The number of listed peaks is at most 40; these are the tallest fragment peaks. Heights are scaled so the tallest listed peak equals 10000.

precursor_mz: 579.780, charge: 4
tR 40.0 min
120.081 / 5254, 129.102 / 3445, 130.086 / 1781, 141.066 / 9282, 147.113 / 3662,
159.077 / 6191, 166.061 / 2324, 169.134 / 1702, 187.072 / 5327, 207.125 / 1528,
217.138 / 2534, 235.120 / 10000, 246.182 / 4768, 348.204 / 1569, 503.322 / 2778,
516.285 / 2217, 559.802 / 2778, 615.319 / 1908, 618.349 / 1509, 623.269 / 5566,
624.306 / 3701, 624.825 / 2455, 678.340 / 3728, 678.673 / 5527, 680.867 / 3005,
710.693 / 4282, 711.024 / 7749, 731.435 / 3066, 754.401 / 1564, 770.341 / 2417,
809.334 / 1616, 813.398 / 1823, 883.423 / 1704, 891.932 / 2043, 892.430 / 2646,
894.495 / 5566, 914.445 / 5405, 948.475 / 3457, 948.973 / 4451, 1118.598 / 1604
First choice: ADPHLC(+57.02)DFLESHYLDKEVK (prob. 99%)
Intensity explained: 80%
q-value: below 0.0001
Measured neutral mass: 2315.091 Da
Residues the ladder does not order: A1-D2, C6-D7, L9-E10, K16-E17
Fragment ions: 120.08 imm F; 129.10 y1-H2O; 130.09 y1-NH3; 147.11 y1; 159.08 a2; 187.07 b2; 207.13 internal-PH-CO; 235.12 internal-PH; 246.18 y2; 348.20 internal-PHL; 503.32 y4; 516.29 y8^2; 559.80 y9^2; 615.32 y10-H2O^2; 618.35 y5; 623.27 internal-PHLC(+57.02)D; 678.34 y16^3; 678.67 y16^3 M+1; 680.87 y11^2; 710.69 y17^3; 711.02 y17^3 M+1; 731.44 y6; 754.40 y12^2; 770.34 internal-PHLC(+57.02)DF; 809.33 b7; 883.42 y14-NH3^2; 891.93 y14^2; 892.43 y14^2 M+1; 894.50 y7; 948.48 y15^2; 948.97 y15^2 M+1; 1118.60 y9

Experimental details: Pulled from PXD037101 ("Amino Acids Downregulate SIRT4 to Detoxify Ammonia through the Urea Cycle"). Source species: Mus musculus. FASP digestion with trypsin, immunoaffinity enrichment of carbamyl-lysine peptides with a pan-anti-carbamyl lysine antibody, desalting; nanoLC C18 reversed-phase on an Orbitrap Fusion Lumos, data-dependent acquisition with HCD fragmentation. Experimental condition: material: liver; extract: carbamyl-lysine peptide immunoenrichment. Protease for the digest: trypsin. Mass spectrometer Orbitrap Fusion Lumos, fragmentation HCD.